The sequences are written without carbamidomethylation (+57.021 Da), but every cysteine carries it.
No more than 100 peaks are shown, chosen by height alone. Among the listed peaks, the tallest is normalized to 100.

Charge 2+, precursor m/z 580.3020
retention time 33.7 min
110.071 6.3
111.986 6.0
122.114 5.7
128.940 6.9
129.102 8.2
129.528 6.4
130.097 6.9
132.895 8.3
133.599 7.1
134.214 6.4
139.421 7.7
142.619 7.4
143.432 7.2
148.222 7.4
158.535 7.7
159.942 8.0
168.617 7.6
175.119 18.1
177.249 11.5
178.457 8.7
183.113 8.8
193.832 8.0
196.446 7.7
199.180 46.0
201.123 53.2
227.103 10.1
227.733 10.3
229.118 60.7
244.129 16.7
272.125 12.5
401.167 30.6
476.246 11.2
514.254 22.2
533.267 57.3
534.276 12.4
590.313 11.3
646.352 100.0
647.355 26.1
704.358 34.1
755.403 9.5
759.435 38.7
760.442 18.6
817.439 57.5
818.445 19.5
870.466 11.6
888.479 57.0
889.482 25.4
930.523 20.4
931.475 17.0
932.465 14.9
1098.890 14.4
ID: N(deam)GVEIIGATER (confidence 98%)
Monoisotopic mass: 1158.5881 Da
Matched intensity: 57%
Bond coverage: 6 of 10
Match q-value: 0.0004
Precursor neutral mass: 1158.589 Da
Residues the ladder does not order: N1-V3, A8-E10
Fragment ions:
175.119 y1
201.123 VE-CO internal
229.118 VE internal
244.129 a3
272.125 b3
401.167 b4
476.246 y4
514.254 b5
533.267 y5
534.276 y5 M+1
646.352 y6
647.355 y6 M+1
759.435 y7
760.442 y7 M+1
870.466 y8-H2O
888.479 y8
889.482 y8 M+1

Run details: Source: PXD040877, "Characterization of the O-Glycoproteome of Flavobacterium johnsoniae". The sample was taken from Flavobacterium johnsoniae UW101. Sample conditions: strain: UW101; extract: SDS-PAGE gel bands, trypsin digest. Digestion protease: trypsin. The mass spectrometer used for acquisition was Orbitrap Fusion Lumos.